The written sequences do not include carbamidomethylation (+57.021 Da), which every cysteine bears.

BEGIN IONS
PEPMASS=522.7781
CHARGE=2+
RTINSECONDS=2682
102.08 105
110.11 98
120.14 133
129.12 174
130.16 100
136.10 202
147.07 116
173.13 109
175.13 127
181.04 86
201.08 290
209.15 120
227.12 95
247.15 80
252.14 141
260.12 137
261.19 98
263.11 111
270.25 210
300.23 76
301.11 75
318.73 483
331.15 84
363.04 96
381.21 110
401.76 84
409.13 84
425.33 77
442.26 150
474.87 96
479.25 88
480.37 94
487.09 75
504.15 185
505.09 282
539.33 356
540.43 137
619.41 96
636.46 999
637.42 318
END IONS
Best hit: [Gln->pyro-Glu]-QPAEPPGPLR 0.98
Elemental formula: C47H73N13O14 | Calculated monoisotopic mass: 1043.5400 Da | Share of listed intensity explained: 55% | Cleavages seen: 5 of 9 | Source protein: Tensin-1 (Tns1, E9Q0S6) | Location: 1040-1049 | Measured neutral mass: 1043.542 Da | Residues whose order the peaks leave open: Q1-P2, A3-E4, G7-L9
Ion assignments: 636.46 = y6; 318.73 = y6^2; 539.33 = y5; 637.42 = y6 M+1; 270.25 = y2-18 or y5^2; 442.26 = y4; 252.14 = a3; 540.43 = y5 M+1; 175.13 = y1; 209.15 = b2; 263.11 = b3-17; 381.21 = a4; 619.41 = y6-17; 181.04 = a2; 409.13 = b4; 425.33 = y4-17

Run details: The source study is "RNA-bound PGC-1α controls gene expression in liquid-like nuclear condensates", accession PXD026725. Source organism: Mus musculus. Digestion was done with trypsin. Fragment tolerance: 0.5 m/z.